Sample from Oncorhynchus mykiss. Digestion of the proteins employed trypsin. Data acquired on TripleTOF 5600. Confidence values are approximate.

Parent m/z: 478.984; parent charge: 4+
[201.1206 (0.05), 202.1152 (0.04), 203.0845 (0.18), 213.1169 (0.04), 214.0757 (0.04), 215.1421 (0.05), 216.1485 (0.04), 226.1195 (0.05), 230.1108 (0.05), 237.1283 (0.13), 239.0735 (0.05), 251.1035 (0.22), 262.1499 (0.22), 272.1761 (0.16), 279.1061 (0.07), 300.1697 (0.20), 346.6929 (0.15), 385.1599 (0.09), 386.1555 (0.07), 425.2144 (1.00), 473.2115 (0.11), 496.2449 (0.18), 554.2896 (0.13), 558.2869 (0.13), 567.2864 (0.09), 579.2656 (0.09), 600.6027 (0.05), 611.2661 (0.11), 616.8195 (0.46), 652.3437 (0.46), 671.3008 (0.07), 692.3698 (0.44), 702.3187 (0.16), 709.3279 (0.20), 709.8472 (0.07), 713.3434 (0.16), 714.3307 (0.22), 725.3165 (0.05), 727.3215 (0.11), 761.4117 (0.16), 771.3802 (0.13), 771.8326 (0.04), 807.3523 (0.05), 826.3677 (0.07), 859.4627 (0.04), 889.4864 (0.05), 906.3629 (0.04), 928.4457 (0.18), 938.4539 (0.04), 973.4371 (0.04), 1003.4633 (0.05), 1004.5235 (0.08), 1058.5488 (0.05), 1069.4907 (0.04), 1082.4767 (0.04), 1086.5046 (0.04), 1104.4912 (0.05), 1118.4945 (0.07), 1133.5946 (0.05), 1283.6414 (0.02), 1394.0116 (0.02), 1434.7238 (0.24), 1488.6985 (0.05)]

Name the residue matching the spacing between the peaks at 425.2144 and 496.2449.
A gap of 71.0305 fits alanine (A), residue mass 71.0371.

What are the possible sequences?
#1 LWSDKDVKDTNDAYSR (99%)

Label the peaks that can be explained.
  262.1499 y2
  425.2144 y3
  496.2449 y4
  725.3165 y6
  826.3677 y7
  1069.4907 y9
  600.6027 y15 3+
  300.1697 b2
  709.3279 b12 2+
  1488.6985 b13
  272.1761 a2

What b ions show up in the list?
b2, b12 and b13.

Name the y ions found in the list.
y2, y3, y4, y6, y7, y9 and y15.

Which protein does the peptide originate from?
Beta-hexosaminidase (GSONMT00072811001, A0A060VX36), residues 584 to 599 (other genes whose proteins hold it: 1).